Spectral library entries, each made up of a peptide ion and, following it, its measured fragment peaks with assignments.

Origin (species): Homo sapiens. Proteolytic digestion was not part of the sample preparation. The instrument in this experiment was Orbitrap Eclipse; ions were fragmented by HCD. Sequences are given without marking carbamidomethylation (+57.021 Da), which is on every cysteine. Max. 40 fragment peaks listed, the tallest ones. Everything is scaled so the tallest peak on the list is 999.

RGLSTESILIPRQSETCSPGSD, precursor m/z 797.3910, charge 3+
155.080 166 internal PG
203.064 61 y2-H2O+
214.117 52
221.075 127 y2+
242.112 209 internal SPG
260.086 48 y3-H2O+
278.096 51 y3+
357.140 239 y4-H2O+
375.150 999 y4+
462.182 144 y5+
479.268 51 b9++
644.334 78 b6+
713.356 89 b7-H2O+
731.365 139 b7+
816.457 89 a8+
820.455 98
834.452 209 b15++
844.449 249 b8+
862.969 55
871.473 53
884.976 140 b16++
919.483 103
929.526 110
930.540 48
942.987 47
950.997 107
957.530 352 b9+
963.002 45
964.993 256 b17++
985.510 56
986.001 228
993.508 53
994.509 710
999.502 289 b18-H2O++
1008.507 955 b18++
1042.619 129 a10+
1070.617 182 b10+
1071.599 140
1085.541 84 b20++
1320.535 308 y12+
Match probability: 99%